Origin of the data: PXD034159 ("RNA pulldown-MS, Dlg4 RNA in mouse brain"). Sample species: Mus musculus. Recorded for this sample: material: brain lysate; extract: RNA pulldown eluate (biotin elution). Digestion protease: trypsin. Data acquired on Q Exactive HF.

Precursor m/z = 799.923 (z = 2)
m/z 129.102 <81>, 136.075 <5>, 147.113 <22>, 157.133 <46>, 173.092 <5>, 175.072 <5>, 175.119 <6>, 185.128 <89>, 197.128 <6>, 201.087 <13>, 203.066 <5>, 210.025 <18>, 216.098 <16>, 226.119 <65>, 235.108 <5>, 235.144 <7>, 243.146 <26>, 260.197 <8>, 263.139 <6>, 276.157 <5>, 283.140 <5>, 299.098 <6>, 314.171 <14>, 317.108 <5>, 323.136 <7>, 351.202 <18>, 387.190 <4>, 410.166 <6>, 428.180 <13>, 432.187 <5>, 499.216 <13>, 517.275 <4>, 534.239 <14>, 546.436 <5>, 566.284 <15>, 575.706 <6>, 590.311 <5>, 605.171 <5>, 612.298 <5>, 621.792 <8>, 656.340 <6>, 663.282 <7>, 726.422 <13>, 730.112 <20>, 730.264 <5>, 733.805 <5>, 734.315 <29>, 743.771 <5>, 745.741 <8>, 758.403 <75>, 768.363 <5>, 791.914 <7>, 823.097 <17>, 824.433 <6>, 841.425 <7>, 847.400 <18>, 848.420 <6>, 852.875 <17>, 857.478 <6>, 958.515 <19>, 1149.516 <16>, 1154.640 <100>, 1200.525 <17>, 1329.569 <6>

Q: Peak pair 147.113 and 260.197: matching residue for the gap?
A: gap=113.084; residue=leucine or isoleucine (L/I); residue mass=113.084

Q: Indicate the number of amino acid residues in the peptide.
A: Number of residues: 15.

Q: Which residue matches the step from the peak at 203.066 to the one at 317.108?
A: The residue mass of asparagine (N) is 114.043, which matches the gap of 114.042.

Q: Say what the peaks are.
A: y1 +K = 147.113, y2 +I = 260.197, y5 +NSE = 590.311, y7 +PA = 758.403, y8 +V = 857.478, y9 +T = 958.515, y11 +PV = 1154.640, b2 +DS = 203.066, b3 +N = 317.108, y1-H2O = 129.102, b3-H2O = 299.098, b4-NH3 = 428.180, a2 = 175.072, internal PAN = 283.140, internal PANSE = 499.216, internal PANSEI = 612.298

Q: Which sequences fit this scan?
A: DSNKPVTVPANSEIK (0.99)

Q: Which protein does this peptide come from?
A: Zinc finger protein 638 (Znf638, Q61464), residues 852 to 866; the same sequence is also encoded elsewhere (other genes: 1).

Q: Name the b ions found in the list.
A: b2 and b3.

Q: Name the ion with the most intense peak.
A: The peak at m/z 1154.640 is y11: the last 11 residues (PVTVPANSEIK), charge 1+.